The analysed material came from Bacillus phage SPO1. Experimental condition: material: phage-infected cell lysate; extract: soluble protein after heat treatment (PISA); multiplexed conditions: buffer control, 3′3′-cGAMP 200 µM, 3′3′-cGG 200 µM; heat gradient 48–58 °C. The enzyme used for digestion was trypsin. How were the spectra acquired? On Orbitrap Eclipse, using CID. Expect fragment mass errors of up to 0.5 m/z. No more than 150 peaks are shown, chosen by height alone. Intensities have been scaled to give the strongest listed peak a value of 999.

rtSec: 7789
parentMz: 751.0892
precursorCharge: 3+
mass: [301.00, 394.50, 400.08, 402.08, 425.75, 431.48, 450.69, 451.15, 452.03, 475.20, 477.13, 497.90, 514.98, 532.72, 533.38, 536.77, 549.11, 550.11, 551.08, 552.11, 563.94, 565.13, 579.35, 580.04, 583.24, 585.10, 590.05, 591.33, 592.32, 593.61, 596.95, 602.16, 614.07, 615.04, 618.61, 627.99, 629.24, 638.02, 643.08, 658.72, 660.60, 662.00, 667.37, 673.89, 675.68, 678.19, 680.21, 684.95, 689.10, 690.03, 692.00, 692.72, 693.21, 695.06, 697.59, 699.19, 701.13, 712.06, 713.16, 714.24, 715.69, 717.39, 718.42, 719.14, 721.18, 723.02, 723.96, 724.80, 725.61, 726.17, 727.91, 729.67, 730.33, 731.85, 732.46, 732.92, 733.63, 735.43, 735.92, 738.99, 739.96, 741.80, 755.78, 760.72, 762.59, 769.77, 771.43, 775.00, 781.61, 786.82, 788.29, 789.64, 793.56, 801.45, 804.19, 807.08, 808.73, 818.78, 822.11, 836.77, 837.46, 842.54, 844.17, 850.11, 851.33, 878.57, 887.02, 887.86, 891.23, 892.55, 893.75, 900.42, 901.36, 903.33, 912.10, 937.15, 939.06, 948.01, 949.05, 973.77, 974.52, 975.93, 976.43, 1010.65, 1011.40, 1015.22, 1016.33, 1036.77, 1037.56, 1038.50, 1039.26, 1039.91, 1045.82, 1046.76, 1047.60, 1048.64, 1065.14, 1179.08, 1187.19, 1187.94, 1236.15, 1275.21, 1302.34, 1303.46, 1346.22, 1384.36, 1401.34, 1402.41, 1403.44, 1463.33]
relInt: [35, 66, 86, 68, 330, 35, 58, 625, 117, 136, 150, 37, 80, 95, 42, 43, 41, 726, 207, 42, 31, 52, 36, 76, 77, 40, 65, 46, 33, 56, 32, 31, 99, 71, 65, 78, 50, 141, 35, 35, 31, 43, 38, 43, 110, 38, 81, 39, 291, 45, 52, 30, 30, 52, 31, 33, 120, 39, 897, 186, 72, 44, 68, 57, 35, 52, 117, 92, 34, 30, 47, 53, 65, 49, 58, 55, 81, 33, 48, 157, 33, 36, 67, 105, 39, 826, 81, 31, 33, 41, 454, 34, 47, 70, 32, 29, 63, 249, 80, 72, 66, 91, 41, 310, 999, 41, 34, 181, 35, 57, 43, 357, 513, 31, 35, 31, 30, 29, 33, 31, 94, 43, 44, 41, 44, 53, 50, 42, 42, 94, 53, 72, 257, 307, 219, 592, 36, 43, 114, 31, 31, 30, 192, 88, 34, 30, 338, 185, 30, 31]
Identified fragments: 425.75 (y4++) | 451.15 (y1) | 452.03 (y1 isotope) | 475.20 (y5++) | 477.13 (b2) | 532.72 (y6++) | 550.11 (y2) | 551.08 (y2 isotope) | 675.68 (y9++) | 689.10 (b4) | 690.03 (b4 isotope) | 701.13 (b11++) | 713.16 (y3) | 714.24 (y3 isotope) | 760.72 (b12-H2O++) | 769.77 (b12++) | 788.29 (b5) | 850.11 (y4) | 851.33 (b13++) | 887.86 (y13++) | 901.36 (b6) | 1187.19 (b9) | 1302.34 (b10) | 1303.46 (b10 isotope) | 1401.34 (b11) | 1402.41 (b11 isotope)
Putative peptide: [TMTpro]-GDIVVLNGDDVHYVK[TMTpro]
Estimated confidence: 99%
Runners-up: none close
PTMs: a TMTpro tag on the N-terminus and a TMTpro tag on K15
Precursor mass error: -2.1 ppm
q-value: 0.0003